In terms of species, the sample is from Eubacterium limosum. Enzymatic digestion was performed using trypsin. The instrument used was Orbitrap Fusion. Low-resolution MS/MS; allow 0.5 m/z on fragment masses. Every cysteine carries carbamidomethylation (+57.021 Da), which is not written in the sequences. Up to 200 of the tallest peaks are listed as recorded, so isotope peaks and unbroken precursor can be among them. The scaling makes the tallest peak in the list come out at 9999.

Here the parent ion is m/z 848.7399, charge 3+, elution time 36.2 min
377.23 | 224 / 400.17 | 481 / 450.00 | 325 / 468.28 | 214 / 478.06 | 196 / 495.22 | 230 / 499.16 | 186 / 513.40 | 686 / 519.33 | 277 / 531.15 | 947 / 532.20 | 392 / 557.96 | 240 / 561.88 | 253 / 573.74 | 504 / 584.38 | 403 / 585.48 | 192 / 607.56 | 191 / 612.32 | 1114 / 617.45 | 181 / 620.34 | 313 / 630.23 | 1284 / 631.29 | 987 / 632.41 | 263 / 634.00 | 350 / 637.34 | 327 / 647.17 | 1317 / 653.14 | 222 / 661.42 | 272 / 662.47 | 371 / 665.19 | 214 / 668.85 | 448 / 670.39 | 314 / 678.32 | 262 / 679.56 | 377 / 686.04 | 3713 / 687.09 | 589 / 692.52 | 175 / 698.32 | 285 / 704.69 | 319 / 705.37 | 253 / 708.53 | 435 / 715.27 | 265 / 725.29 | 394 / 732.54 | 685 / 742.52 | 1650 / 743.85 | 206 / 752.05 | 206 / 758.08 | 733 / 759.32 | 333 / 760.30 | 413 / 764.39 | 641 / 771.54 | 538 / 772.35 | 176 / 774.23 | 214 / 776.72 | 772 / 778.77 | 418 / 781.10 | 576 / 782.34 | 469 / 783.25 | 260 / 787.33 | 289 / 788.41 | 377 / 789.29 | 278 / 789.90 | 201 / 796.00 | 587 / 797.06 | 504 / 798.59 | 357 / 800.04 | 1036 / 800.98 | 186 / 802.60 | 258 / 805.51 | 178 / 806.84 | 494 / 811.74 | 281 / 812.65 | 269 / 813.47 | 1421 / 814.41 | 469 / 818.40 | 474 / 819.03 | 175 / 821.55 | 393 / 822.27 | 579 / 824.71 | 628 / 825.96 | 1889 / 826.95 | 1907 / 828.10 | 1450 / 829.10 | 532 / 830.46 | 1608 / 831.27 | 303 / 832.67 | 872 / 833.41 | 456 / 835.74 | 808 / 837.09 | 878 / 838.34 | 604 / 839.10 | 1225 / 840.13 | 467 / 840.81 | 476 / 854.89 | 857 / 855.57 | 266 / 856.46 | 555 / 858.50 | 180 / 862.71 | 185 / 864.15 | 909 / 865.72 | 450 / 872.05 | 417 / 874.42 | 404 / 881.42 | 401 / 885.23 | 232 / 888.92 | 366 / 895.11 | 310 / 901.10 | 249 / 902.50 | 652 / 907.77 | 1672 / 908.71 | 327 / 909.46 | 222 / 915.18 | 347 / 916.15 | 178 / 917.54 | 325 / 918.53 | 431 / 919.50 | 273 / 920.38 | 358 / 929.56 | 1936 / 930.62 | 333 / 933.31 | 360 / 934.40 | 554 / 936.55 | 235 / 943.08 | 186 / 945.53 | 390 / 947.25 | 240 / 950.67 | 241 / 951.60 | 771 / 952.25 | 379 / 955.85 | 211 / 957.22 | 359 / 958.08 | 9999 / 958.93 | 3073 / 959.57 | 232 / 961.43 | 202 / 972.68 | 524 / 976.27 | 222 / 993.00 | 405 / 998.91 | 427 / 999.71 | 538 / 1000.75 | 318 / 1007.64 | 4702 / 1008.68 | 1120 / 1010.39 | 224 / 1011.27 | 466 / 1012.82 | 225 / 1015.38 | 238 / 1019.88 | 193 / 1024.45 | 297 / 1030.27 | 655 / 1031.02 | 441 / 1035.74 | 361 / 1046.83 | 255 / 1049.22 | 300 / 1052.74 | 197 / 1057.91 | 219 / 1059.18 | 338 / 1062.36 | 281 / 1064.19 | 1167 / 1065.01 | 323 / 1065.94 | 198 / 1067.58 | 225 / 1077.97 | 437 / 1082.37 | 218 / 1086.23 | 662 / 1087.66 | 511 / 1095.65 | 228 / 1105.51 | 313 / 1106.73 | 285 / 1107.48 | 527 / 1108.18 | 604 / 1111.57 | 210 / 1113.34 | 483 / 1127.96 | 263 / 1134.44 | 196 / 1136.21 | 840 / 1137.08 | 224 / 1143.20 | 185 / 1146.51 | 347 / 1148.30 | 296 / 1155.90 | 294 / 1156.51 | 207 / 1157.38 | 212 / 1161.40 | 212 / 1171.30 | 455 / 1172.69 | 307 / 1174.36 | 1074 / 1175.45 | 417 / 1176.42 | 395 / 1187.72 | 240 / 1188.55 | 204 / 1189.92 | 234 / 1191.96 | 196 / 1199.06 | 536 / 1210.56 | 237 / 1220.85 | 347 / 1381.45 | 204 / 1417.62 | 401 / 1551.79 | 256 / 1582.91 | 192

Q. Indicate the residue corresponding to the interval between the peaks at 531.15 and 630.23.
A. A difference of 99.08 is observed; it matches valine (V), residue mass 99.07.

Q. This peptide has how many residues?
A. Length: 24 residues.

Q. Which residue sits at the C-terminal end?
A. That is arginine (R).

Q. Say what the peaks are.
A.
m/z 787.33: y7
m/z 686.04: y12(2+)
m/z 742.52: y13(2+)
m/z 800.04: y14(2+)
m/z 864.15: y15(2+)
m/z 929.56: y16(2+)
m/z 958.08: y17(2+)
m/z 1007.64: y18(2+)
m/z 1064.19: y19(2+)
m/z 1136.21: y21(2+)
m/z 531.15: b6
m/z 630.23: b7
m/z 818.40: b9
m/z 1174.36: b12
m/z 854.89: y15-18(2+)
m/z 612.32: b7-18
m/z 1175.45: b12 iso1

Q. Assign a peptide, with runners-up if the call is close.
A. DSAGSLVGMQDLPHYADAALDLER
Estimated probability: 99%
Lower-ranked matches: none close

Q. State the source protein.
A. DUF3089 domain-containing protein (B2M23_15495, A0AAC9QWA6), residues 258 to 281.

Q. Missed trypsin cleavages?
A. Count: 0.

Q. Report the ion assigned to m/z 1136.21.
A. The m/z 1136.21 peak is y21(2+), meaning the last 21 residues (GSLVGMQDLPHYADAALDLER), charge 2+.